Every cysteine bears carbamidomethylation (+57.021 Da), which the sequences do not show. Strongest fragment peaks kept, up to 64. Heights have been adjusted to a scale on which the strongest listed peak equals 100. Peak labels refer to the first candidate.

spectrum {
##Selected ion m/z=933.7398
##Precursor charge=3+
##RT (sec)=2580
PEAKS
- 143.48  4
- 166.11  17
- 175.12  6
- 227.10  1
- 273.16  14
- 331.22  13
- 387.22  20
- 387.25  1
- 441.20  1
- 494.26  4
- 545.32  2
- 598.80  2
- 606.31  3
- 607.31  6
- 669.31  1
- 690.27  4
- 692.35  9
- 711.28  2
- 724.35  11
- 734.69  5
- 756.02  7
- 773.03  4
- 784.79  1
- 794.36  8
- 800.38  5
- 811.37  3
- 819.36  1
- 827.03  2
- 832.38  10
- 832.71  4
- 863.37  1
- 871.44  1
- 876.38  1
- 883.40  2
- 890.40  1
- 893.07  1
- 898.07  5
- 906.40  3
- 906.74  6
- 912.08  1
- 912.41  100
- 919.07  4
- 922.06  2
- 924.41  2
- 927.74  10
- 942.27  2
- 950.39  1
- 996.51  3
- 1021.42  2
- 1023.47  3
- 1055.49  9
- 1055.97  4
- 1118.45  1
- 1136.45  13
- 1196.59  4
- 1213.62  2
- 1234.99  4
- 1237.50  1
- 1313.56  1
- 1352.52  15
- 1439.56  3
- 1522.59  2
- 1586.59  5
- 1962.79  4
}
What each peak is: y1 +R 175.12 | y2 +R 331.22 | y2++ 166.11 | y4 +VD 545.32 | y4++ 273.16 | y6++ +LD 387.22 | y8++ +VD 494.26 | y10 +PE 1213.62 | y10++ 607.31 | y12++ +SM[+15.9949] 724.35 | y14++ +TD 832.38 | y21+++ 832.71 | b6 690.27 | b8 +PY 950.39 | b9 +A 1021.42 | b10 +D 1136.45 | b11 +T 1237.50 | b12 +D 1352.52 | b13 +S 1439.56 | b14 +M[+15.9949] 1586.59 | b22++ 1234.99 | y10-NH3 1196.59 | y10-NH3++ 598.80 | y12-CH4SO++ 692.35 | y14-CH4SO++ 800.38 | b13-H2O++ 711.28 | b14-CH4SO 1522.59 | b14-H2O++ 784.79 | b18-CH4SO 1962.79 | prec-CH4SO+++ 912.41 | prec-H2O+++ 927.74 | internal PE 227.10 | internal PEVD 441.20 | internal PEVDLD 669.31
Peptide matches: {"TSDDDRPYADTDSM[+15.9949]PEVDLDVDRR": "very strong"}
PTMs: oxidation on M14
Theoretical neutral mass: 2798.1937 Da
Matched intensity: 76%
Bonds covered: 14 of 23
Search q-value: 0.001
From protein: Chromosome condensation protein dpy-27 (dpy-27, P48996)
Cleavage: one end was not made by the enzyme

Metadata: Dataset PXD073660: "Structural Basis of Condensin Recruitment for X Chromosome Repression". Species of origin: Caenorhabditis elegans. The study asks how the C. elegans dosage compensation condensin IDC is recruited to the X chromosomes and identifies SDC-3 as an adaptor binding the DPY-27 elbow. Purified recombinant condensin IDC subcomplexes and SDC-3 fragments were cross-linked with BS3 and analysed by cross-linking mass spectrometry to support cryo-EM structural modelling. The sample: treatment: BS3 cross-linking; dose: 0.5 mM BS3; extract: in-gel trypsin digest of cross-linked bands. Enzyme used for proteolysis: trypsin. Instrument used: Orbitrap Ascend.